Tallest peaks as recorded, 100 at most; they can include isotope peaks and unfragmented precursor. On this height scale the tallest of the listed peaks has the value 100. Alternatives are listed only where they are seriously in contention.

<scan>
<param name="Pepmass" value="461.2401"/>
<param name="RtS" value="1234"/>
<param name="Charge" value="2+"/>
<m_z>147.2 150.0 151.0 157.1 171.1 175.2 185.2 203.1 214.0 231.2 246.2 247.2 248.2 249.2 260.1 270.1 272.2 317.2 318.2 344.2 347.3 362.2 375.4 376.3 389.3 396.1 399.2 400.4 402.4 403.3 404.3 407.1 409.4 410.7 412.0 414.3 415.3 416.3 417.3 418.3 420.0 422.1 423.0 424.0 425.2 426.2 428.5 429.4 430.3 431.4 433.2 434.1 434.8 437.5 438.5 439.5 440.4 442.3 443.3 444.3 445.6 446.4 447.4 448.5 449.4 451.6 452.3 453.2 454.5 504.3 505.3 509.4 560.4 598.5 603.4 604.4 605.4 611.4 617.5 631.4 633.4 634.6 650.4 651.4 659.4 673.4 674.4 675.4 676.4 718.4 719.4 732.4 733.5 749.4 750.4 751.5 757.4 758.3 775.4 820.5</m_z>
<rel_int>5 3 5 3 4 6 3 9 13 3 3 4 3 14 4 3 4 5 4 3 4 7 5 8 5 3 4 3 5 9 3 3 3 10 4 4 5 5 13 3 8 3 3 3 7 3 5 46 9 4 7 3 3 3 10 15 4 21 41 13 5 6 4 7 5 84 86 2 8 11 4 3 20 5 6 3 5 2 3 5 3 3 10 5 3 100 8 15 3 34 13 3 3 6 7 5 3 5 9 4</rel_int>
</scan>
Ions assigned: 673.4 = y6, 452.3 = parent-H2O^2, 560.4 = y5, 249.2 = b2, 410.7 = y7^2, 775.4 = b7, 674.4 = y6 M+1, 362.2 = b3, 605.4 = b5, 317.2 = y3, 147.2 = y1, 758.3 = b7-NH3, 820.5 = y7, 231.2 = b2-H2O, 246.2 = y2, 757.4 = b7-H2O, 344.2 = b3-H2O
Match: TM[Oxidation]LNEAVK
Conf.: confident
Modifications: oxidation on M2; Elemental formula: C38H68N10O14S; Explained intensity: 31%; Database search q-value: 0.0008; Species: Clostridioides difficile; Order not shown by the fragments: N4-E5

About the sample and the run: The analysed material came from Clostridioides difficile 630. Sample details: strain: 630Δerm; material: cells; extract: cytosolic protein fraction; medium: brain heart infusion (BHI) complex medium; time: early stationary phase; internal standard: 15N-labelled cells grown on 15N-CDCM. Enzymatic digestion was performed using trypsin. Fragmentation: CID; instrument: LTQ Orbitrap Velos. MS2 resolution: low (0.5 m/z tolerance).